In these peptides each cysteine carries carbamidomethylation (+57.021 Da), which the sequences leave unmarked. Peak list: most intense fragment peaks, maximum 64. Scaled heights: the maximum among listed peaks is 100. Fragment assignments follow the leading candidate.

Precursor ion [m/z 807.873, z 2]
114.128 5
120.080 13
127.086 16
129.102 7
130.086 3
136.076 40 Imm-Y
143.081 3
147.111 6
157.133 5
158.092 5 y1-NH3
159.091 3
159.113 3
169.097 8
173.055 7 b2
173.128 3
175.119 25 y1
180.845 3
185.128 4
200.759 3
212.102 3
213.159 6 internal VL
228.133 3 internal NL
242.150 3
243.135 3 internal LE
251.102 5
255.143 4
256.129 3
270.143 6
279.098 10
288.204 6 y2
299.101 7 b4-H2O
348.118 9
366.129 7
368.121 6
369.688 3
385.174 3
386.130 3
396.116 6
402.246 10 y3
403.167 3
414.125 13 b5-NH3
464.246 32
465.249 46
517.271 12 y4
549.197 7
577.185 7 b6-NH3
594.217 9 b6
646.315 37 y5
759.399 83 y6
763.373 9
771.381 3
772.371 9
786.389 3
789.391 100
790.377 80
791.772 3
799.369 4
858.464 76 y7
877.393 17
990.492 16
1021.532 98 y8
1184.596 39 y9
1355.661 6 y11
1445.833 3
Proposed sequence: DGSGNYYVLEDNLR
Reliability: 99%
Molecular formula: C69H103N19O26
Cleavages seen: 11 of 13
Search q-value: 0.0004
Residues the ladder does not order: D1-G2, G4-N5

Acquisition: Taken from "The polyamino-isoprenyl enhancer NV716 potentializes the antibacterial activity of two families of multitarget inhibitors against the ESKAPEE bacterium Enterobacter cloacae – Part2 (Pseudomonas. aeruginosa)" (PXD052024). Sample species: Pseudomonas aeruginosa BWHPSA046. Sample details: strain: PAO1; material: total cell lysate; extract: streptavidin enrichment of desthiobiotin-clicked proteins. Digest: trypsin. Instrument = Q Exactive Plus. Fragment peaks have been charge-reduced to 1+ wherever their charge could be determined.